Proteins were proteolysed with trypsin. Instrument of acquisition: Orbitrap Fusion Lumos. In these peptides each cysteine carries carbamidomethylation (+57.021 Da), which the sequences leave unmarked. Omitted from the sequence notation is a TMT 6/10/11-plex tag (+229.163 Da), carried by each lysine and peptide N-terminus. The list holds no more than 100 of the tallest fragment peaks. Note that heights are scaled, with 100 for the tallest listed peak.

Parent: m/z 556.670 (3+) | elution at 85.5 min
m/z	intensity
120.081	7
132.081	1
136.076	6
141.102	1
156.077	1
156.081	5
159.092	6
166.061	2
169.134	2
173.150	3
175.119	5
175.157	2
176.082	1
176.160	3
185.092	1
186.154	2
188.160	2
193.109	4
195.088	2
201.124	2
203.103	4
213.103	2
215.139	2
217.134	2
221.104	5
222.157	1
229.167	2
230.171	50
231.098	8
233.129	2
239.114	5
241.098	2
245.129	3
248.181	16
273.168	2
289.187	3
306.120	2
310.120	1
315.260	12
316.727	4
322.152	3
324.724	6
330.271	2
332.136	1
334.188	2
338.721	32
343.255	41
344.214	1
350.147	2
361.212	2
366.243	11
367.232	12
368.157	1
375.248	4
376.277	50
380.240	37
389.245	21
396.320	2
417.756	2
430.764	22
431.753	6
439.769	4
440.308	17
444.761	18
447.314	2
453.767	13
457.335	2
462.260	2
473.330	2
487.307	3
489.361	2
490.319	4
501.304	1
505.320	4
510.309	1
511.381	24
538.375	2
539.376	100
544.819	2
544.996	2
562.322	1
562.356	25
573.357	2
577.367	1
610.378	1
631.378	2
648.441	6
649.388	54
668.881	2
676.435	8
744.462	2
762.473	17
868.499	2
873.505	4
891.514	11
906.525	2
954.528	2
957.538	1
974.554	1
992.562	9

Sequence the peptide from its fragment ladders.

Precursor m/z = 556.670, charge = 3+, neutral mass = 1666.988 Da.

y series, C-terminal end first, starting from the mass of water plus a proton (19.018):
y1 376.277: +357.259 = K(+229.16)
y2 562.356: +186.079 = W
y3 649.388: +87.032 = S
y4 762.473: +113.085 = L/I
y5 891.514: +129.041 = E
y6 992.562: +101.048 = T
Between the last y ion and the whole peptide (MH+): 675.43 = residues not identified by this step

b series | from N-terminus | start H+ (1.007):
b1 343.255: +342.248 = L/I with the terminal +229.16
b2 440.308: +97.053 = P
b3 539.376: +99.068 = V
b4 676.435: +137.059 = H
b6 906.525: +230.090 = a gap that fits E + T, or M + V (order open)

It matches LPVHTEISWK, which is 1666.981 Da by calculation. Telling L from I takes more than these masses.

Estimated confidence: 99%
Peak identities: 159.092 (immonium W) | 201.124 (internal-IS) | 203.103 (internal-TE-CO) | 221.104 (internal-HT-H2O) | 230.171 (tag ion) | 231.098 (internal-TE) | 239.114 (internal-HT) | 273.168 (y2-NH3(2+)) | 315.260 (a1) | 334.188 (internal-PVH) | 338.721 (b4(2+)) | 343.255 (b1) | 350.147 (internal-HTE-H2O) | 368.157 (internal-HTE) | 376.277 (y1) | 380.240 (b5-H2O(2+)) | 389.245 (b5(2+)) | 440.308 (b2) | 444.761 (b6-H2O(2+)) | 453.767 (b6(2+)) | 501.304 (b7-H2O(2+)) | 510.309 (b7(2+)) | 511.381 (a3) | 539.376 (b3) | 544.819 (b8-H2O(2+)) | 562.356 (y2) | 631.378 (y3-H2O) | 648.441 (a4) | 649.388 (y3) | 676.435 (b4) | 744.462 (y4-H2O) | 762.473 (y4) | 873.505 (y5-H2O) | 891.514 (y5) | 906.525 (b6) | 974.554 (y6-H2O) | 992.562 (y6)